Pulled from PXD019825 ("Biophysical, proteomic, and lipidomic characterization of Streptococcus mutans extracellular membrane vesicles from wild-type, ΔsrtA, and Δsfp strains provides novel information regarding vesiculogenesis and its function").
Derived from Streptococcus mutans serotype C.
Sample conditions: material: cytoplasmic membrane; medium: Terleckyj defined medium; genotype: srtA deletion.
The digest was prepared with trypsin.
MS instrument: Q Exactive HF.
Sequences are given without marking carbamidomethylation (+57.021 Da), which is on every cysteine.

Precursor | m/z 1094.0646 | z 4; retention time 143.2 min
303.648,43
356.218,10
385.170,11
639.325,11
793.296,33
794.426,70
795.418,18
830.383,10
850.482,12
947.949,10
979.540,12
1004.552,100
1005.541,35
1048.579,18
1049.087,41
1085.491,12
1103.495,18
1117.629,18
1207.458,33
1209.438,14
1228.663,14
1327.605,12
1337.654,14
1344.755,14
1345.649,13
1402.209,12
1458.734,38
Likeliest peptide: LSDSISEEELIEIIEGYNQDPSFHGILVQLPLPAHINDK, probability 60%
Precursor neutral mass: 4372.229 Da
Matched peaks: y9+ at 1004.552, y7+ at 794.426, y19++ M+1 at 1049.087, b13+ at 1458.734, y19++ at 1048.579, b10+ at 1103.495, y10+ at 1117.629, y12+ at 1344.755, y11-NH3+ at 1228.663, b12+ at 1345.649, b12-H2O+ at 1327.605, b10-H2O+ at 1085.491, b4-H2O+ at 385.170, internal PSFHGI at 639.325, internal ELI at 356.218